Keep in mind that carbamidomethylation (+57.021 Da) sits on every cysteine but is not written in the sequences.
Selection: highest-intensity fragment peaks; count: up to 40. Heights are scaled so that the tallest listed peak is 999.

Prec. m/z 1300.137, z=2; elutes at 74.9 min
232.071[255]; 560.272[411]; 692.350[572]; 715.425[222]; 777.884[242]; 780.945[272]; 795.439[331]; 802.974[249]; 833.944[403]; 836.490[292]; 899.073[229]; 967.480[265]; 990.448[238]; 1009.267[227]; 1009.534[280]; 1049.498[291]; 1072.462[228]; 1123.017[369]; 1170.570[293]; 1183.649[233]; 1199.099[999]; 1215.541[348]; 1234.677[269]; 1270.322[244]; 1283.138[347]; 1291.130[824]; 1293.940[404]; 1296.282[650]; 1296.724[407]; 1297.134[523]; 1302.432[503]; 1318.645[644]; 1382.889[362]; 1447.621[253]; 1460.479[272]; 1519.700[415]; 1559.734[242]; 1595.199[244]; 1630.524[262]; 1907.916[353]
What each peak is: 692.35 = y5, 1318.65 = y11, 1519.70 = y13, 1199.10 = y21(2+), 967.48 = b9, 1907.92 = b18, 1291.13 = precursor-H2O(2+)
Top candidate: SDPPQITDILSNPESEIAPSWFR
Conf.: tentative, 60%
Measured neutral mass: 2598.259 Da

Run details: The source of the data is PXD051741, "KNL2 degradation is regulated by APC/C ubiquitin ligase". The sample was sourced from Arabidopsis thaliana. Proteins were proteolysed with trypsin. The instrument was maXis.